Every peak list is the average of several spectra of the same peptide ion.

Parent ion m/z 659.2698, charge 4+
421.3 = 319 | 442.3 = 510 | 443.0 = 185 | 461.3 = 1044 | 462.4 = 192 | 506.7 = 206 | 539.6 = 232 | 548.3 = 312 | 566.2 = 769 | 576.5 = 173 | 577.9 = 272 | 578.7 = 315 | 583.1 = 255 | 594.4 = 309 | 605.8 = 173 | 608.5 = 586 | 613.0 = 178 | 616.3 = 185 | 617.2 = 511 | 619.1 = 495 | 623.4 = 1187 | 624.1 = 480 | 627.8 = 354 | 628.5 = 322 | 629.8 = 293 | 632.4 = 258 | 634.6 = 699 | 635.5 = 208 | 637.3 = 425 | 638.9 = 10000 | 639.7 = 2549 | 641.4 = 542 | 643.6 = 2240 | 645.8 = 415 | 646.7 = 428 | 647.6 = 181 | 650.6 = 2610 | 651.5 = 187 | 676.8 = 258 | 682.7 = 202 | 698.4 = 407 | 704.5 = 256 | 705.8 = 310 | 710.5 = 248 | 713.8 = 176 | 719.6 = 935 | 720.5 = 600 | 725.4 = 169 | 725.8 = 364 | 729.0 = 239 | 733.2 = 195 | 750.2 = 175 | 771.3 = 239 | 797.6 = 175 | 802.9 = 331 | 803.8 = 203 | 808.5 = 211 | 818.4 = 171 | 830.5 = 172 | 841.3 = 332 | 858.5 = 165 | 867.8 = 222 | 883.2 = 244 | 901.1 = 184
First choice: EDEM[+15.9949]KHDEM[+15.9949]ELGM[+15.9949]GIHNEPGC[+57.0215]K
Assignment confidence: firm
Modifications: oxidation on M4, oxidation on M9, oxidation on M13 and carbamidomethylation on C21
Molecular formula: C104H164N30O42S4
Calculated monoisotopic mass: 2633.0502 Da
Marked peaks: 461.3 y4, 462.4 y4+i

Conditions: The sample was prepared from Schizosaccharomyces pombe. For these spectra the fragmentation method was CID. Low-resolution MS/MS; allow 0.5 m/z on fragment masses.